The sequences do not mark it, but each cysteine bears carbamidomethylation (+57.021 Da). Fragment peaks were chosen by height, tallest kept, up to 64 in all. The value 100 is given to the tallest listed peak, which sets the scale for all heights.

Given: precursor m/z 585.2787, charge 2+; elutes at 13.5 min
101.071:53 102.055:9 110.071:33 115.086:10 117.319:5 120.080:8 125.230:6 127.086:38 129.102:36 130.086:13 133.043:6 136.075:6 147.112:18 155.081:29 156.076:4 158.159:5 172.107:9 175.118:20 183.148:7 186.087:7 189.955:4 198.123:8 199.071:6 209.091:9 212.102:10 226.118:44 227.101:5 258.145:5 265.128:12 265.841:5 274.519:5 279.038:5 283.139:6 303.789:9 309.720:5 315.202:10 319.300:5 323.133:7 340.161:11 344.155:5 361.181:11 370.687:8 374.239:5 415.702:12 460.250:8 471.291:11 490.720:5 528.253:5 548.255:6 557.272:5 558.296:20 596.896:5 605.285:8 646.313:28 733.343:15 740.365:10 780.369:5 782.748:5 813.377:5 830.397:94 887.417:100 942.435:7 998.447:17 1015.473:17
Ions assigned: y(9) 887.42 | y(8) 830.40 | imm Q 101.07 | internal PQ 226.12 | a(2) 127.09 | b(2) 155.08 | y(6) 646.31 | y(1) 175.12 | y(10)-NH3 998.45 | y(10) 1015.47 | y(7) 733.34 | y(8)++ 415.70 | b(3)-H2O 265.13 | b(4) 340.16 | y(3) 361.18 | imm E 102.06 | internal PQ-CO 198.12 | y(4) 460.25 | b(4)-NH3 323.13 | internal QG 186.09 | y(11)-NH3++ 548.26 | b(3) 283.14 | y(3)-NH3 344.16 | y(8)-NH3 813.38
Peptide: GPQGPSGEVGER 99%
PTMs: none | Calculated monoisotopic mass: 1168.5473 Da | Bond coverage: 8 of 11 | Measured neutral mass: 1168.543 Da | Order not fixed by the main ion series: G1-P2, G7-E8, G10-E11

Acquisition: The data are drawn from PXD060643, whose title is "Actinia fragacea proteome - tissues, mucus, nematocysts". The material is from Actinia fragacea. Sample conditions: extract: SDT buffer protein extract, trypsin digest. Protein cleavage by trypsin. Fragmentation by HCD; spectra measured on Q Exactive HF.